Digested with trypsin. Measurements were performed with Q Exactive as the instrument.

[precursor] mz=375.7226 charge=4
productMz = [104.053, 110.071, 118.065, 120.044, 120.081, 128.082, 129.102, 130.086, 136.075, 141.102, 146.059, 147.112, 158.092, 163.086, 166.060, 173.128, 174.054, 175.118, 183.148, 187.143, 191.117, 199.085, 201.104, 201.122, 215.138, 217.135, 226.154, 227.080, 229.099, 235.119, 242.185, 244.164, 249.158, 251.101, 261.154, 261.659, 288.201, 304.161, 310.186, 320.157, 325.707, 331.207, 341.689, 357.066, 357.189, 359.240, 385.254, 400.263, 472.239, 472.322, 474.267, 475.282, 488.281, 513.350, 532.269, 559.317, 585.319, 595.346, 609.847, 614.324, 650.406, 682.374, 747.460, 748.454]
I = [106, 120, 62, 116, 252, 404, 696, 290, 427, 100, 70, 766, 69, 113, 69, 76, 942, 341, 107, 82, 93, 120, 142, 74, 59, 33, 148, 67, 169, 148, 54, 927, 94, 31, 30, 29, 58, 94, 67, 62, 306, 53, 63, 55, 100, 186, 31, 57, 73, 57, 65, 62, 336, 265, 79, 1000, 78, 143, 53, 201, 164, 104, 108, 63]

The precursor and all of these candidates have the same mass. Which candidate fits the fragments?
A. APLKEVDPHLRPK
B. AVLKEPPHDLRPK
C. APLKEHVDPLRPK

APLKEVDPHLRPK, candidate A. Totals of matched b and y ions: 8 for A, 4 for B and 5 for C.

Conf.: almost certain, 99%
Peak annotations: Imm-H 110.071, y1-H2O 129.102, y1-NH3 130.086, a2 141.102, y1 147.112, y2-H2O 226.154, y2 244.164, b5-H2O 2+ 261.154, y5 2+ 325.707, y3 400.263, int KEVD 472.239, y4 513.350, y10 2+ 609.847, y5 650.406, int PLKEVD 682.374, y6 747.460